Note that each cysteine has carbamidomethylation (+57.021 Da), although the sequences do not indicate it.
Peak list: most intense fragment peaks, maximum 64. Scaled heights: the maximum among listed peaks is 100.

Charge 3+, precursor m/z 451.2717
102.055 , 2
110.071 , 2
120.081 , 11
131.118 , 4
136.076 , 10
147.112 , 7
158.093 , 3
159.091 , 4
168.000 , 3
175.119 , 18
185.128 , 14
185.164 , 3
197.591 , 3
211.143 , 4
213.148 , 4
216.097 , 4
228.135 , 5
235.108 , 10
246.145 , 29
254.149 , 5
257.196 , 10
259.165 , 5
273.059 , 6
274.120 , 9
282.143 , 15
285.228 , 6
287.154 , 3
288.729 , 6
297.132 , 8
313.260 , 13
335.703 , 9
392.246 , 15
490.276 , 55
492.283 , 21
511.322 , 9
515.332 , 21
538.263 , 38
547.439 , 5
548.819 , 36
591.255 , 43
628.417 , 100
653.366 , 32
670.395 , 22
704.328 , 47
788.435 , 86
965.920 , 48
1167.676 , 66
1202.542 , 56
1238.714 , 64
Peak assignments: y10 at 1167.676; y11 at 1238.714; y9^2+ at 548.819; y5-NH3 at 653.366; y5 at 670.395; y8^2+ at 492.283; y1 at 175.119; y6^2+ at 392.246; b2 at 185.128; y5^2+ at 335.703; y1-NH3 at 158.093; immonium E at 102.055
Match: LAALAELPLERR
Confidence: 99%
Also possible: nothing close
Elemental formula: C60H106N18O17
Monoisotopic mass: 1350.7983 Da
Matched intensity: 30%
Bonds covered: 7 of 11
Residues whose order the peaks leave open: A5-E6, P8-R11

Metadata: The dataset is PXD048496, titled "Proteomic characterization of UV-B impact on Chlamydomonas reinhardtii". Source species: Chlamydomonas reinhardtii. The proteins had been digested by trypsin. The mass spectrometer used for acquisition was Q Exactive HF.